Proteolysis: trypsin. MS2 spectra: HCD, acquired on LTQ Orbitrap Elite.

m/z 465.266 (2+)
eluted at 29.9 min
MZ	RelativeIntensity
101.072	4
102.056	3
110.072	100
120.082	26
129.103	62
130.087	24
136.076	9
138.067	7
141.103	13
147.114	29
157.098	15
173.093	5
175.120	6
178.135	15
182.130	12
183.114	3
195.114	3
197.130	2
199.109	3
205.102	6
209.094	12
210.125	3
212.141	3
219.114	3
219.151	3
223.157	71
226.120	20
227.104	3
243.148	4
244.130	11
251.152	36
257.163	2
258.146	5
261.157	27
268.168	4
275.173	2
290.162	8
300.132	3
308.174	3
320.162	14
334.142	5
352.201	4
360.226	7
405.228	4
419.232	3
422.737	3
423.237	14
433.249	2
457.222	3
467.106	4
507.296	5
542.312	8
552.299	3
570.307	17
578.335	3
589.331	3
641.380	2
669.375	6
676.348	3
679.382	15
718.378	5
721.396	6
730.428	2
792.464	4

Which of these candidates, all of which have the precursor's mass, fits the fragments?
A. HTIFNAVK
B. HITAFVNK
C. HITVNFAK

B: HITAFVNK. Compare the matched b and y ions: 4 for A, 12 for B and 6 for C.

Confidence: 99%
What each peak is: {"y1": 147.114, "y2": 261.157, "y3": 360.226, "y4": 507.296, "y5": 578.335, "y6": 679.382, "y7": 792.464, "b2": 251.152, "b3": 352.201, "b4": 423.237, "b5": 570.307, "b6": 669.375, "y1-H2O": 129.103, "y1-NH3": 130.087, "y2-H2O": 243.148, "y2-NH3": 244.130, "b4-H2O": 405.228, "b5-H2O": 552.299, "a2": 223.157, "a5": 542.312, "a6": 641.380, "int(TA)": 173.093, "int(AF)": 219.114, "int(TAF)": 320.162, "int(TAFV)": 419.232, "int(ITAF)": 433.249, "H immonium": 110.072, "F immonium": 120.082}